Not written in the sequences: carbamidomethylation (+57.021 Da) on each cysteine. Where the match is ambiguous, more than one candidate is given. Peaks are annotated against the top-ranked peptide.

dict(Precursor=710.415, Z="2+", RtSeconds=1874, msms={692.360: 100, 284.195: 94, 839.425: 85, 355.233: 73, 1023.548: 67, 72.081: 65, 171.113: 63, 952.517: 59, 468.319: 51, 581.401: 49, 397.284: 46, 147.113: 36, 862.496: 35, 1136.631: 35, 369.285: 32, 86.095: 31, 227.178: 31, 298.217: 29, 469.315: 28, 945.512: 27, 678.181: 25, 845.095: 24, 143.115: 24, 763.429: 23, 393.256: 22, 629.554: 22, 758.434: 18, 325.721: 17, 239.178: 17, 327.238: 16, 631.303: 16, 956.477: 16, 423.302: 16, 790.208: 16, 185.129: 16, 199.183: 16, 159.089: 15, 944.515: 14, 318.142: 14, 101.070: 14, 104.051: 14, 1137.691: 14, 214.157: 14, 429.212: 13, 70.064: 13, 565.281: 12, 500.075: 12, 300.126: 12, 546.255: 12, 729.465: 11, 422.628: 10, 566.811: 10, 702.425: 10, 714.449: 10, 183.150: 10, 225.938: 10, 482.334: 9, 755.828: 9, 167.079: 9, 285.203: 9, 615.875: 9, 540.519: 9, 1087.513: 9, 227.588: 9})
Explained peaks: 70.064 [imm. P], 72.081 [imm. V], 86.095 [imm. L/I], 143.115 [a2], 147.113 [y1], 171.113 [b2], 185.129 [int LA], 227.178 [int LL], 284.195 [b3], 369.285 [a4], 393.256 [y3], 397.284 [b4], 468.319 [b5], 546.255 [int PSDFV], 581.401 [b6], 692.360 [y6], 839.425 [y7], 952.517 [y8], 1023.548 [y9], 1136.631 [y10]
Suggested sequence: AVLLALFPSDFVK, high, 99%
Molecular formula: C70H110N14O17
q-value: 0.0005
Protein: Tetratricopeptide repeat domain 39D (TTC39D, F6WXM7)
Taxon: Equus caballus
Neutral mass: 1418.815 Da
Residues the ladder does not order: A1-V2, P8-D10, F11-V12

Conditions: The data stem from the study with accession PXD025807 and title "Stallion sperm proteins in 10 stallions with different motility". Sample organism: Equus caballus. Sample details: material: spermatozoa; method: reversed-phase UHPLC, positive ESI, Q-TOF, auto MS/MS, label-free. Digestion: trypsin. Which fragmentation method? CID.